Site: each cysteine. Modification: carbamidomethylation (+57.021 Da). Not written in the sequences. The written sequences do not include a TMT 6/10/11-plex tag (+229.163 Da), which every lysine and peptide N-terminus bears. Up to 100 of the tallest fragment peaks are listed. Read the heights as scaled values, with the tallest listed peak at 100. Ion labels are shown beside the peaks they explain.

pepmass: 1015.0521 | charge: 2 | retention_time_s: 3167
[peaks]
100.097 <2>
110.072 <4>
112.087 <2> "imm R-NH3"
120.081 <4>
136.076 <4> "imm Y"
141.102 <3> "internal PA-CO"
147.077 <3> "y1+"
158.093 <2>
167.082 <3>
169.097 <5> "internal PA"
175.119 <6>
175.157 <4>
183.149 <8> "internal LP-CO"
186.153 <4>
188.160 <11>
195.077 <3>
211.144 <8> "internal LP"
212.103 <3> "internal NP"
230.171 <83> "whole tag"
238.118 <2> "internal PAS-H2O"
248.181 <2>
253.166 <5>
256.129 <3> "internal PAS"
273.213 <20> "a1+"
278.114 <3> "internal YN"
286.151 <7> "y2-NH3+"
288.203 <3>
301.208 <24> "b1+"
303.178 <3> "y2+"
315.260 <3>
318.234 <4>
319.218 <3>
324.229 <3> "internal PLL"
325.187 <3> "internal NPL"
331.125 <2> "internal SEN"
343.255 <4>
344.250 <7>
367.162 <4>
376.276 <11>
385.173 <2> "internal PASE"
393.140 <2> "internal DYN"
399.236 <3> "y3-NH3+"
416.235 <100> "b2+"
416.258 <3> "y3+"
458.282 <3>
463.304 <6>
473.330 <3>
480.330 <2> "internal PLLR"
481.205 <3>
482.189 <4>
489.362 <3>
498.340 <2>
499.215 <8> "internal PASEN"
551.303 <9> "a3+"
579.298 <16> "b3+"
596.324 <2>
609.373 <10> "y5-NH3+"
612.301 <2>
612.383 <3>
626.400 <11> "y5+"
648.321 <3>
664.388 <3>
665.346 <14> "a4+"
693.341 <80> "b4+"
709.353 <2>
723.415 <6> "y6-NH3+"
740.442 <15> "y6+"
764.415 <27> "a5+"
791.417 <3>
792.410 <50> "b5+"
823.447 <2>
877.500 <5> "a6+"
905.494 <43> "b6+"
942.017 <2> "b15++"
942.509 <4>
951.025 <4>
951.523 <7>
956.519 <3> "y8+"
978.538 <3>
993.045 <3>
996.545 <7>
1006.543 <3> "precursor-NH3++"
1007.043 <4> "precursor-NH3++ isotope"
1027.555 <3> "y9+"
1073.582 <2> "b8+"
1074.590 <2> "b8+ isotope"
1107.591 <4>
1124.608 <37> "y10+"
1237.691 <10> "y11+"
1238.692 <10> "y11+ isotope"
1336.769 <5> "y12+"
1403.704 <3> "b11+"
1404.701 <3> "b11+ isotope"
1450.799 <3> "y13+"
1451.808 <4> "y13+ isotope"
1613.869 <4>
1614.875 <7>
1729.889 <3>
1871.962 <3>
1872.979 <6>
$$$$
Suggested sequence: ADYNVLPASENPLLRQ
How sure: secure
PTMs: only the fixed ones; Theoretical neutral mass: 2028.0843 Da; Mass error: +2.6 ppm; Matched intensity: 79%; Cleavages seen: 13 of 15; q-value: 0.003; Measured neutral mass: 2028.090 Da; Residues whose order the peaks leave open: S9-E10, P12-L13

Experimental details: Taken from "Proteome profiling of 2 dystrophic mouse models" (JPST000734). The sample was obtained from Mus musculus. Proteolysis: trypsin. The instrument was Q Exactive, and the fragmentation method was HCD.